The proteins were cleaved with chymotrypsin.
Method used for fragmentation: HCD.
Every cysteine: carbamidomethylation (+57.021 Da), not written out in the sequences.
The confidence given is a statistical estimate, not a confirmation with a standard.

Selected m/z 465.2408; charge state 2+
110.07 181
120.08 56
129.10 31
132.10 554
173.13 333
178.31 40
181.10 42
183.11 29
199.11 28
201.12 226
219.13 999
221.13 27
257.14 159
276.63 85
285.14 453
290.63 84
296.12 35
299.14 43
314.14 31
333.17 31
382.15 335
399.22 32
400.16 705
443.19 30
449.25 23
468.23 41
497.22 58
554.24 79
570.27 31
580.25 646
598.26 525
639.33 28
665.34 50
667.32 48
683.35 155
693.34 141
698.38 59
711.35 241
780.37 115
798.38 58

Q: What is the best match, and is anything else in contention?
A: HFDPTISL
Posterior probability: 0.99

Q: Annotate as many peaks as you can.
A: 110.07 [Imm-H], 120.08 [Imm-F], 132.10 [y_1], 181.10 [int PT-H2O], 199.11 [int PT], 201.12 [y_2-H2O], 219.13 [y_2], 257.14 [a_2], 285.14 [b_2], 290.63 [b_5-H2O²⁺], 296.12 [int DPT-H2O], 314.14 [int DPT], 382.15 [b_3-H2O], 399.22 [int PTIS], 400.16 [b_3], 497.22 [b_4], 570.27 [a_5], 580.25 [b_5-H2O], 598.26 [b_5], 683.35 [a_6], 693.34 [b_6-H2O], 711.35 [b_6], 780.37 [b_7-H2O], 798.38 [b_7]

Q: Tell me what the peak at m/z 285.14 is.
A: For m/z 285.14, the assignment is b_2: the first 2 residues (HF), charge 1+.